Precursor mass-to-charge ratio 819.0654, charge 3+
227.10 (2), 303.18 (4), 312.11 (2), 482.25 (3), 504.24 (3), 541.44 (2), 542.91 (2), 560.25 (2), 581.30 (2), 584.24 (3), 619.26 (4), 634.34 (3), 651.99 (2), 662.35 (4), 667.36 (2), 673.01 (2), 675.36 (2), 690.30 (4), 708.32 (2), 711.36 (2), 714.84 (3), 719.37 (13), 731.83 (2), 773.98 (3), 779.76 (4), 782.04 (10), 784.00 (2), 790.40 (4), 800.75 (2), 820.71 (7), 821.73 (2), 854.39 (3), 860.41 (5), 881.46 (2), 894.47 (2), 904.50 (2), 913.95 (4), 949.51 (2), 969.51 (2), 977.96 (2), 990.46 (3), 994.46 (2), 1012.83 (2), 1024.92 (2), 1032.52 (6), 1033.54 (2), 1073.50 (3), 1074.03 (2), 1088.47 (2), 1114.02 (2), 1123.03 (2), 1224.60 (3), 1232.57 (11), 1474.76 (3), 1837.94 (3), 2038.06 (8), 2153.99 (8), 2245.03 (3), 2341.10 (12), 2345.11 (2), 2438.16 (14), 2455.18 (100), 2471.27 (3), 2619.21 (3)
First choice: IPEYQHLLNDIHQC(+57.02)YLDQR
P(correct): 0.90
Close rivals: none close
Mods: carbamidomethylation on C14
Formula: C108H163N31O33S
Monoisotopic mass: 2454.1750 Da
Mass error: -0.3 ppm
Backbone bonds with an ion: 6 of 18
Protein: Conserved oligomeric Golgi complex subunit 3 (Cog3, Q8CI04)
Protein positions: 313-331
Order taken from the database: I1-P2, E3-L7, L8-D10, H12-Q13, C14-D17, Q18-R19
Marked peaks:
y2	303.18
y8++	560.25
y6	854.39
b7	881.46
y17-H2O++	1114.02
y17++	1123.03
y9	1232.57
y17	2245.03
precursor	2455.18

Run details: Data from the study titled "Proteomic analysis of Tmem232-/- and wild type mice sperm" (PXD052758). The specimen is from Mus musculus. Conditions of this sample: material: sperm from caudal epididymis; time: 8 weeks old; multiplexed genotypes: Tmem232 knockout and wild type. Cleavage enzyme: trypsin. Acquisition was done on timsTOF Pro. Charge deconvolution was applied to those fragments whose charge was readable.